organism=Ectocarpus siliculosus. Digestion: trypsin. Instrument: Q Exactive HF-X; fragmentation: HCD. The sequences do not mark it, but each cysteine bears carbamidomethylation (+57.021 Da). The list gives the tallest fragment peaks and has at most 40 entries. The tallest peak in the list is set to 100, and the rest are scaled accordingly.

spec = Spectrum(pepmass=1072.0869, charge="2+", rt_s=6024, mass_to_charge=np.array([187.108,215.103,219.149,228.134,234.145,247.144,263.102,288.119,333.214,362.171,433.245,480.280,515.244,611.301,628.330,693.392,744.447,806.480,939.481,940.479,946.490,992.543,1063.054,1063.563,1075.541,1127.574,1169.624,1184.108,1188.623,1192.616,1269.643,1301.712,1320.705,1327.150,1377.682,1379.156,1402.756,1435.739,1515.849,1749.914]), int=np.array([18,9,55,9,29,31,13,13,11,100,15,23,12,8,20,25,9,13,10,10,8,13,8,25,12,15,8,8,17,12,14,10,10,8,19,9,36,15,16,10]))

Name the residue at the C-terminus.
The residue is lysine (K).

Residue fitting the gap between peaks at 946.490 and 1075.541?
The residue matching the gap of 129.051 is glutamate (E), residue mass 129.043.

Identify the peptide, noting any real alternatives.
ADTLNLITLLESDHLFISK
P(correct): 0.99

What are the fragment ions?
y2 at 234.15, y6 at 744.45, y8 at 946.49, y9 at 1075.54, y10 at 1188.62, y11 at 1301.71, y12 at 1402.76, y13 at 1515.85, b3 at 288.12, b5 at 515.24, b6 at 628.33, b6-NH3 at 611.30, parent-NH3(2+) at 1063.56
Probably mixed in: VFDVTDGNIEFEVNTVDKEAGEIGGVFVSK, 3+, precursor 1072.20. Ions: b2 at 247.14, y3 at 333.21, b3 at 362.17, y4 at 480.28, y7 at 693.39, y8 at 806.48, y10 at 992.54, y12 at 1192.62, y14 at 1435.74